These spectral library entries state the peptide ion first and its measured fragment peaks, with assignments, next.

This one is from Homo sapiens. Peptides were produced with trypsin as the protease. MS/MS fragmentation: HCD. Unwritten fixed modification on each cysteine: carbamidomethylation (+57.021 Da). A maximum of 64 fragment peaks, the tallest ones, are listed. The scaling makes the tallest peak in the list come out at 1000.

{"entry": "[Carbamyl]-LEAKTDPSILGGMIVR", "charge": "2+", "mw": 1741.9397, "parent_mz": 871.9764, "peak_list": [[120.081, 18], [127.087, 124], [129.102, 97, "a1"], [136.076, 53], [173.128, 24, "internal SI-CO"], [175.119, 100, "y1"], [185.092, 23, "internal PS"], [200.139, 84, "internal AK"], [201.123, 27, "internal SI"], [215.139, 120], [226.119, 58], [243.133, 255], [243.145, 77], [274.188, 34, "y2"], [309.155, 19], [314.171, 135], [325.150, 40], [327.167, 30], [331.198, 118], [343.161, 24], [371.156, 19], [372.188, 24], [387.271, 37, "y3"], [388.183, 25], [416.214, 29, "internal AKTD"], [424.183, 23], [438.234, 19], [442.193, 41], [442.266, 29], [459.220, 25], [468.245, 38, "b4-NH3"], [485.272, 59, "b4"], [512.282, 22], [521.808, 55, "y10^2"], [529.310, 117], [543.314, 27], [551.282, 25], [569.292, 20, "b5-NH3"], [575.333, 41, "y5"], [632.355, 219, "y6"], [640.331, 21], [658.340, 75], [666.307, 19], [684.322, 33, "b6-NH3"], [693.892, 28, "y13^2"], [701.341, 58, "b6"], [729.411, 46, "y14^2"], [745.439, 225, "y7"], [841.467, 19], [850.474, 115], [854.466, 28], [858.523, 48, "y8"], [945.555, 64, "y9"], [948.973, 25], [966.449, 19], [1010.571, 23], [1042.607, 1000, "y10"], [1129.517, 21], [1157.635, 271, "y11"], [1258.683, 363, "y12"], [1279.661, 22], [1412.761, 19], [1483.796, 24], [1584.748, 27]]}
Confidence in the match: highly likely
Competing matches: LEAK[Carbamyl]TDPSILGGMIVR	less likely

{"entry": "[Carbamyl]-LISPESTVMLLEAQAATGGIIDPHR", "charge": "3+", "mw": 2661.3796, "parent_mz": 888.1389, "peak_list": [[101.071, 74, "Imm-Q"], [166.682, 45], [175.119, 124, "y1"], [199.181, 999, "internal LL-CO"], [200.103, 121, "internal AQ"], [227.103, 54, "internal PE"], [227.176, 696, "internal LL"], [243.134, 75, "internal LE"], [271.140, 48, "internal AQA"], [314.135, 75, "internal SPE"], [314.208, 343], [329.146, 73, "internal EAQ"], [356.218, 50, "internal LLE"], [409.231, 1000, "y3"], [442.230, 61, "internal LEAQ"], [483.262, 90, "y9^2"], [484.206, 53], [501.252, 83], [514.250, 55, "internal PESTV"], [518.782, 44, "y10^2"], [524.258, 275, "y4"], [554.298, 45, "y11^2"], [565.774, 77], [583.270, 93], [601.290, 118], [618.327, 47, "y12^2"], [637.343, 279, "y5"], [657.324, 105], [679.359, 59], [688.299, 64], [700.841, 149], [714.379, 57], [750.427, 109, "y6"], [775.332, 70], [777.733, 68], [783.735, 178], [801.381, 109], [806.738, 66], [807.450, 267, "y7"], [812.745, 97], [814.423, 61], [831.456, 54, "y16^2"], [864.470, 552, "y8"], [914.471, 71], [918.480, 106], [965.517, 494, "y9"], [968.510, 65], [983.489, 65, "b9-H2O"], [1001.499, 207, "b9"], [1018.538, 79, "y10-H2O"], [1036.555, 507, "y10"], [1043.510, 60], [1062.049, 121], [1107.592, 332, "y11"], [1114.584, 119, "b10"], [1130.539, 79], [1175.098, 351], [1201.571, 74], [1210.109, 44], [1218.613, 645], [1235.649, 185, "y12"], [1306.694, 116, "y13"], [1435.727, 106, "y14"], [1548.822, 46, "y15"]]}
Confidence in the match: almost certain

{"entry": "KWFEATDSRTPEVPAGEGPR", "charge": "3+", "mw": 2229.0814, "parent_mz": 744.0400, "peak_list": [[101.071, 173, "internal AG-CO"], [102.055, 71, "Imm-E"], [104.054, 36], [110.072, 292], [115.087, 48], [116.071, 39], [120.081, 281, "Imm-F"], [129.066, 42, "internal AG"], [129.102, 1000], [130.086, 70], [136.076, 330], [141.102, 62], [147.113, 181], [157.096, 41], [158.093, 53, "b2^2"], [159.078, 42], [159.092, 204, "Imm-W"], [169.133, 52, "internal VP-CO"], [170.060, 57], [173.129, 34], [175.119, 280, "y1"], [183.151, 53], [187.144, 54], [197.129, 39, "internal VP"], [199.107, 66, "internal TP"], [201.123, 205, "internal EV-CO"], [204.135, 40], [209.091, 35], [211.143, 38], [215.139, 59], [217.082, 52, "internal TD"], [226.118, 38, "internal PAG"], [229.118, 67, "internal EV"], [244.166, 38], [246.158, 45], [272.172, 78, "y2"], [292.465, 34], [298.153, 71, "b2-NH3"], [299.058, 40], [329.193, 177, "y3"], [342.175, 50, "y7^2"], [371.239, 51], [445.235, 36], [625.287, 40], [629.623, 39], [664.716, 43], [676.846, 391, "y13^2"], [681.808, 48], [683.345, 152, "y7"], [687.242, 86], [703.367, 68], [706.818, 40], [713.368, 38], [749.338, 42], [775.889, 39, "y15-H2O^2"], [820.401, 165, "y16^2"], [879.475, 47], [884.929, 160, "y17^2"], [958.462, 439, "y18^2"], [1008.519, 63, "y10"], [1051.497, 176, "y19^2"], [1109.555, 47, "y11"], [1464.989, 54], [1515.304, 49]]}
Confidence in the match: highly likely

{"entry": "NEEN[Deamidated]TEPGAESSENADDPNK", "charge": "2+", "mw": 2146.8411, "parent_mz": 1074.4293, "peak_list": [[102.055, 47, "Imm-E"], [199.072, 17, "internal N[Deamidated]T-H2O"], [213.087, 17, "internal DP"], [216.098, 72, "a2"], [217.082, 17, "internal N[Deamidated]T"], [226.083, 56, "b2-H2O"], [231.097, 18, "internal TE"], [244.092, 225, "b2"], [245.076, 31, "internal EN[Deamidated]"], [310.103, 39], [327.130, 29, "internal DPN"], [328.115, 103, "internal DDP"], [341.182, 16, "y3-NH3"], [345.139, 33, "a3"], [346.124, 30, "internal EN[Deamidated]T"], [355.123, 17, "b3-H2O"], [355.162, 47, "internal EPGA"], [356.108, 29, "b3-NH3"], [358.209, 235, "y3"], [373.135, 143, "b3"], [439.145, 73], [457.158, 105], [471.137, 35, "b4-NH3"], [473.236, 66, "y4"], [475.162, 72], [485.152, 16], [488.163, 118, "b4"], [553.187, 15], [554.170, 55], [568.190, 17], [571.198, 100, "b5-H2O"], [572.187, 57, "b5-NH3"], [589.209, 98, "b5"], [655.219, 48], [659.295, 47, "y6"], [665.213, 53], [672.247, 29], [673.232, 45], [682.229, 55], [683.220, 115], [690.254, 17, "a6"], [700.242, 196, "b6-H2O"], [701.231, 130, "b6-NH3"], [715.807, 139, "y14^2"], [718.250, 131, "b6"], [773.344, 69, "y7"], [952.884, 28, "y18^2"], [953.373, 35], [958.371, 81], [989.410, 41, "y9"], [1057.406, 18], [1065.906, 43, "p-NH3^2"], [1076.450, 141, "y10"], [1205.494, 95, "y11"], [1276.505, 44], [1333.529, 50], [1412.583, 45, "y14-H2O"], [1413.598, 69, "y14-H2O+i"], [1414.570, 45], [1430.604, 1000, "y14"], [1559.648, 55, "y15"], [1560.623, 42], [1660.686, 18, "y16"], [1661.657, 31]]}
Confidence in the match: almost certain

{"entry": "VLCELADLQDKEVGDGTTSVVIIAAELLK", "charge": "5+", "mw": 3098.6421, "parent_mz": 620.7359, "peak_list": [[101.072, 54, "Imm-Q"], [102.056, 72, "Imm-E"], [120.081, 388], [123.081, 48], [129.103, 165, "y1-H2O"], [130.086, 73, "y1-NH3"], [133.044, 69, "Imm-C(cam)"], [133.086, 57], [136.076, 256], [143.118, 73], [147.113, 204, "y1"], [169.134, 45], [171.077, 48], [171.150, 258], [175.119, 145], [183.113, 53], [183.150, 50], [185.129, 56, "internal LA"], [185.165, 340, "a2"], [186.087, 47], [187.108, 64, "internal SV"], [199.181, 170, "internal II-CO"], [200.139, 76], [201.124, 127, "internal DL-CO"], [213.160, 277, "b2"], [227.175, 51, "internal II"], [229.120, 50, "internal DL"], [243.134, 58, "internal EL"], [256.206, 61], [260.197, 81, "y2"], [272.124, 135, "internal VGD"], [272.172, 458], [288.204, 70], [290.081, 138, "internal CE"], [314.172, 70, "internal ELA"], [327.202, 48], [373.281, 50, "y3"], [385.209, 199, "internal IAAE"], [403.165, 175, "internal LCE"], [433.307, 257], [434.290, 53], [436.295, 54], [451.317, 453], [498.294, 164], [502.234, 152, "b4"], [502.323, 67, "y4"], [506.264, 43], [548.356, 44], [573.363, 405, "y5"], [604.433, 375], [615.324, 49, "b5"], [628.343, 46], [629.343, 85], [644.399, 1000, "y6"], [686.355, 79, "b6"], [757.483, 625, "y7"], [801.385, 154, "b7"], [851.409, 60], [870.565, 343, "y8"], [901.400, 46], [914.462, 69, "b8"], [968.490, 79], [969.633, 204, "y9"], [1274.070, 45]]}
Confidence in the match: almost certain